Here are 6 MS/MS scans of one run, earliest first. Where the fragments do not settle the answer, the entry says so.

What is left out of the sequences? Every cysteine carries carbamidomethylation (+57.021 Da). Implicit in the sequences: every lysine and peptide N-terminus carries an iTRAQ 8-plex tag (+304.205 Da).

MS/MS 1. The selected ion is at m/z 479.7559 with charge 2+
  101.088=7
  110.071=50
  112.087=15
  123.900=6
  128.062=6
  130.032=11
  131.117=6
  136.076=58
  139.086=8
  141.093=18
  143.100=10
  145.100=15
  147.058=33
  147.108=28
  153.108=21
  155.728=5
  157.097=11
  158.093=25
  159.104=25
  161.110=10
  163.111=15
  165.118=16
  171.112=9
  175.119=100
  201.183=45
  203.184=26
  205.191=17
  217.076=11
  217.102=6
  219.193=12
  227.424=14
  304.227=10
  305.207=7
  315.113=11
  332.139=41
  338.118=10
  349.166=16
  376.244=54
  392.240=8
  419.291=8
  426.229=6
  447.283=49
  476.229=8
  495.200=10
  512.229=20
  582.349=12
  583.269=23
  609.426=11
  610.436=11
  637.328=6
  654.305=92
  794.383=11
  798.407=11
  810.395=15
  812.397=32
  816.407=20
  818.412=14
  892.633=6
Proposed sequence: unassigned
Observed mass: 957.497 Da

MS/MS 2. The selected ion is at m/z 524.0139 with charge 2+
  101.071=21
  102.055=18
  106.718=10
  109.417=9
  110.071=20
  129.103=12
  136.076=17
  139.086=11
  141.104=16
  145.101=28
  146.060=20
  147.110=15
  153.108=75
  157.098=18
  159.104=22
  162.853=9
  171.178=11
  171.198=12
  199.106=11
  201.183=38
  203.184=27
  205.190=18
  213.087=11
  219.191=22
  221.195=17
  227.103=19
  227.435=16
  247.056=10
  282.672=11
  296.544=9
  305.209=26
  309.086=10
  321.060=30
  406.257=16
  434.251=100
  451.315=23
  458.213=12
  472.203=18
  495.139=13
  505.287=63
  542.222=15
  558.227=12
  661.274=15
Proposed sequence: no confident match
Observed mass: 1046.013 Da

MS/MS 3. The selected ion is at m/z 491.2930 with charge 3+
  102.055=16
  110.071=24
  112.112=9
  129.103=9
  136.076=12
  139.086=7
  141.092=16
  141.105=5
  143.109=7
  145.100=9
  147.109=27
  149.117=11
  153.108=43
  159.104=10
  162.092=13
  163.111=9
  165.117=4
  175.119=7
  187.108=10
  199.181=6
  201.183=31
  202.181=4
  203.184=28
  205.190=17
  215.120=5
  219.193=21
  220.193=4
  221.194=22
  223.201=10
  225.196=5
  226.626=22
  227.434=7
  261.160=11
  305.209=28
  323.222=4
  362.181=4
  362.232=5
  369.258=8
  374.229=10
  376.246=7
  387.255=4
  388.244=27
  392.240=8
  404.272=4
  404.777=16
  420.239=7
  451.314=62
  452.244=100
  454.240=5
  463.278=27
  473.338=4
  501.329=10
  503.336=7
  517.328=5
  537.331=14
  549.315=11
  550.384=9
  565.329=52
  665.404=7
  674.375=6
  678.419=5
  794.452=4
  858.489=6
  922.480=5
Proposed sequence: M[+15.9949]LLEDVK
How sure: 45%
Runners-up: M[+15.9949]LIEDVK (45%)
The I/L forms fit the peaks equally well.
Observed mass: 1470.857 Da
Identified fragments under the best match:
  451.314 y1
  550.384 y2
  665.404 y3
  794.452 y4
  452.244 b1
  565.329 b2
  678.419 b3
  922.480 b5
  501.329 b2-CH4SO
  537.331 a2
  102.055 E immonium
  305.209 tag ion

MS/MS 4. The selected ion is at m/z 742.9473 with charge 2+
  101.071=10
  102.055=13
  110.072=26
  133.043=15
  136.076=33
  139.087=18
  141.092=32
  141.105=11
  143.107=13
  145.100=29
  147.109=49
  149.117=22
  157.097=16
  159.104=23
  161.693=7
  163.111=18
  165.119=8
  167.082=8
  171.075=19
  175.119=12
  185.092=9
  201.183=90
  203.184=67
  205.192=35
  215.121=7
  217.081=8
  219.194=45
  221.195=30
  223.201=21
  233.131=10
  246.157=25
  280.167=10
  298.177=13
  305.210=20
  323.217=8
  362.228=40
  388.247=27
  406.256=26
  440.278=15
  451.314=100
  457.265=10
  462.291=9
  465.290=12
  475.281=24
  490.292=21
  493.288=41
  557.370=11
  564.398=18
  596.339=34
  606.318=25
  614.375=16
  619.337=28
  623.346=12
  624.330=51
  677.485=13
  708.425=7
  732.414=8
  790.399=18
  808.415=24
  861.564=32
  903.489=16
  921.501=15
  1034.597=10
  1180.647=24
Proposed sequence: TSMPSLIK
How sure: 90%
Modified residues: only the fixed ones
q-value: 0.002
Observed mass: 1483.880 Da
Residues whose order the peaks leave open: P4-S5
Identified fragments:
  451.314 y1
  564.398 y2
  677.485 y3
  861.564 y5
  406.256 b1
  493.288 b2
  624.330 b3
  808.415 b5
  921.501 b6
  1034.597 b7
  475.281 b2-H2O
  606.318 b3-H2O
  790.399 b5-H2O
  903.489 b6-H2O
  465.290 a2
  596.339 a3
  280.167 int(PSL-H2O)
  298.177 int(PSL)
  305.210 tag ion

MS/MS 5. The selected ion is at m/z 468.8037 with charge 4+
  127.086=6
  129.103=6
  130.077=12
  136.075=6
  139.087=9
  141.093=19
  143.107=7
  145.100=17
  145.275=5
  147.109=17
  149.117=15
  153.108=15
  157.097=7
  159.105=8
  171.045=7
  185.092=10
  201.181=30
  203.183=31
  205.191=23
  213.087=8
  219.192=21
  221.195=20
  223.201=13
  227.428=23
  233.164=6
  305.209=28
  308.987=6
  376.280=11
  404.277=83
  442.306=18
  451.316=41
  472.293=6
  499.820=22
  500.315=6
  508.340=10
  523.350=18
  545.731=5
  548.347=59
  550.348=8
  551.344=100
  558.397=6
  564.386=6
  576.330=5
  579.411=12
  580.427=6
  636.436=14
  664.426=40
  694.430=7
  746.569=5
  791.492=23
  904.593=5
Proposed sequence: VFLLPDKK
How sure: 98%
Modified residues: only the fixed ones
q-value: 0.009
Observed mass: 1871.186 Da
Residues whose order the peaks leave open: none
Identified fragments:
  451.316 y1
  442.306 y2 2+
  499.820 y3 2+
  548.347 y4 2+
  404.277 b1
  551.344 b2
  664.426 b3
  376.280 a1
  523.350 a2
  636.436 a3
  305.209 tag ion

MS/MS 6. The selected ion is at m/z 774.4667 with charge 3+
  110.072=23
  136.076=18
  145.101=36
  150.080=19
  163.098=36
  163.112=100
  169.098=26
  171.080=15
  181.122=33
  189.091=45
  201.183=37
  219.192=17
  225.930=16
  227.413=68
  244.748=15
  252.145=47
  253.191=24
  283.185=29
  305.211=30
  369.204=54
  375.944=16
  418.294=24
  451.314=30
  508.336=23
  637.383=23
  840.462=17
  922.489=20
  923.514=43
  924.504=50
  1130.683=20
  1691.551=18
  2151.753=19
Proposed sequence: unidentified
Observed mass: 2320.378 Da

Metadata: The sample under study is from Capra hircus. Sample conditions: strain: Anhui white goat; material: ovary; itraq mix: prepubertal and pubertal ovaries. Digestion of the proteins employed trypsin. Which instrument? Q Exactive HF.